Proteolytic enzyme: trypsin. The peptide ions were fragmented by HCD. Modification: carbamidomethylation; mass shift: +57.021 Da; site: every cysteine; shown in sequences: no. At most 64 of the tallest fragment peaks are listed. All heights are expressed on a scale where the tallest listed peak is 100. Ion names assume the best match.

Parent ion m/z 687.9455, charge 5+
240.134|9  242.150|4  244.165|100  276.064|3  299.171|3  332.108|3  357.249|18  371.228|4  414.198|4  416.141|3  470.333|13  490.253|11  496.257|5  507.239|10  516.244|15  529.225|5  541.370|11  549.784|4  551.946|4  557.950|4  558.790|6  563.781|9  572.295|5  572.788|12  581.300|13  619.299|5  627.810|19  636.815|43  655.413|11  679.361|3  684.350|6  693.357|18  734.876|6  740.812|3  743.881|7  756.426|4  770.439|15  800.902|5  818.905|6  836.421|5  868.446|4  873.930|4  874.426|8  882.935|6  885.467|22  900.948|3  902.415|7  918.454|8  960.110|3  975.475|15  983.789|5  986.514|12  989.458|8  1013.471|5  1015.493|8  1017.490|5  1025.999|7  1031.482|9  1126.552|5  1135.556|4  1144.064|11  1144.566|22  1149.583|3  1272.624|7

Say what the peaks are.
244.165 y2 +PK, 357.249 y3 +I, 470.333 y4 +L, 541.370 y5 +A, 655.413 y6 +N, 770.439 y7 +D, 885.467 y8 +D, 986.514 y9 +T, 1149.583 y10 +Y, 818.905 y14^2, 882.935 y15^2 +Q, 918.454 y16^2 +A, 975.475 y17^2 +N, 1025.999 y18^2 +T, 371.228 b3 +EKL, 756.426 b7, 1031.482 b9 +CD, 516.244 b9^2, 1144.566 b10 +L, 572.788 b10^2, 1272.624 b11 +Q, 636.815 b11^2, 693.357 b12^2 +I, 743.881 b13^2 +T, 496.257 b13^3, 800.902 b14^2 +N, 836.421 b15^2 +A, 557.950 b15^3, 1144.064 b20^2, 989.458 b26^3, 868.446 y8-NH3, 873.930 y15-H2O^2, 874.426 y15-NH3^2, 1017.490 y18-NH3^2, 240.134 b2-H2O, 1013.471 b9-H2O, 507.239 b9-H2O^2, 1126.552 b10-H2O, 563.781 b10-H2O^2, 627.810 b11-H2O^2, 734.876 b13-H2O^2, 1135.556 b20-NH3^2, 242.150 internal LQ, 276.064 internal DC, 299.171 internal NAL, 332.108 internal TDD, 414.198 internal DNAL, 416.141 internal DDNA

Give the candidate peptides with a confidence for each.
EKLKAADCDLQITNAQTKEEYTDDNALIPK
Match confidence: high
Close rivals: n/a

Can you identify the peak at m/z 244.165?
The ion observed at m/z 244.165 is y2. It represents the last 2 residues (PK), charge 1+.